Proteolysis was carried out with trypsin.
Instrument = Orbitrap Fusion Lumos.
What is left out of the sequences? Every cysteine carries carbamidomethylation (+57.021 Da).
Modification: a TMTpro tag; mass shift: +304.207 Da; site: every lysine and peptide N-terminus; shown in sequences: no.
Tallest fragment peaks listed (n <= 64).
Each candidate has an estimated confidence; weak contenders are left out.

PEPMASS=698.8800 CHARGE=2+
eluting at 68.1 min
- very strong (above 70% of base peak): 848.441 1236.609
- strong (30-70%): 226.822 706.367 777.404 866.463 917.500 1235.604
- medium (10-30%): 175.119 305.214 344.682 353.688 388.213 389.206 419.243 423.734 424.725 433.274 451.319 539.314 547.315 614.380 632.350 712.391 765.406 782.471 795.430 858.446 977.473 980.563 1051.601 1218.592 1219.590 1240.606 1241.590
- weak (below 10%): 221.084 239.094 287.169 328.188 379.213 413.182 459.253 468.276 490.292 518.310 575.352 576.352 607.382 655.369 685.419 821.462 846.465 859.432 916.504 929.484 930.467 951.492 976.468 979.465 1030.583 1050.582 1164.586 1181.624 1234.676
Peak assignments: 175.119 y1, 305.214 whole tag, 468.276 b1, 539.314 b2, 632.350 y5, 765.406 b4, 858.446 y7, 929.484 y8, 951.492 b5
Candidate peptides:
1) YAPEWLASR (strong)
Modifications: only the fixed ones
Chemical formula: C59[13C]7H98N14[15N]2O17
Theoretical neutral mass: 1395.7471 Da
Error: -1.2 ppm
Neutral mass: 1395.745 Da
Likely co-fragmented peptide: QGTDAAMALAM(+15.99)GHVMLR, charge 3, m/z 698.36; its peaks: 419.243 y3, 490.292 b2, 518.310 y4, 655.369 y5, 706.367 b4, 712.391 y6, 777.404 b5, 848.441 b6, 859.432 y7, 930.467 y8